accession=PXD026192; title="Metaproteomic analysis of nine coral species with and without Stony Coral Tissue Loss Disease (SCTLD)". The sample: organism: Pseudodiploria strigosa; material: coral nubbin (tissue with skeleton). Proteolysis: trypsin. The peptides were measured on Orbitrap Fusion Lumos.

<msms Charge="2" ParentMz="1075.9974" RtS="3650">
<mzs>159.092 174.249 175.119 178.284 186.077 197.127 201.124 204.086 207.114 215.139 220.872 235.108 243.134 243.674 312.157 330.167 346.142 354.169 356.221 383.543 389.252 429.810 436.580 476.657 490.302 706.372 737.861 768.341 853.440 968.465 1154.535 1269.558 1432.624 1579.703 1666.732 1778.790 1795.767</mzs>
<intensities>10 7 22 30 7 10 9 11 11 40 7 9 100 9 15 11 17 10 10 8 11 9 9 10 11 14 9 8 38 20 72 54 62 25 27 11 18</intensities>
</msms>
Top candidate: IEIESFYDGEDFSETLTR (0.99)
Modifications: none | Elemental formula: C95H139N21O36 | Calculated monoisotopic mass: 2149.9692 Da | Precursor mass error: +5.2 ppm | Explained intensity: 75% | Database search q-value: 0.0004
Explained peaks: 175.12 y1, 389.25 y3, 490.30 y4, 706.37 y6, 853.44 y7, 968.47 y8, 1154.54 y10, 1269.56 y11, 1432.62 y12, 1579.70 y13, 1666.73 y14, 1795.77 y15, 243.13 b2, 356.22 b3, 215.14 a2, 207.11 int(SF-28), 235.11 int(SF), 312.16 int(IES-18), 330.17 int(IES)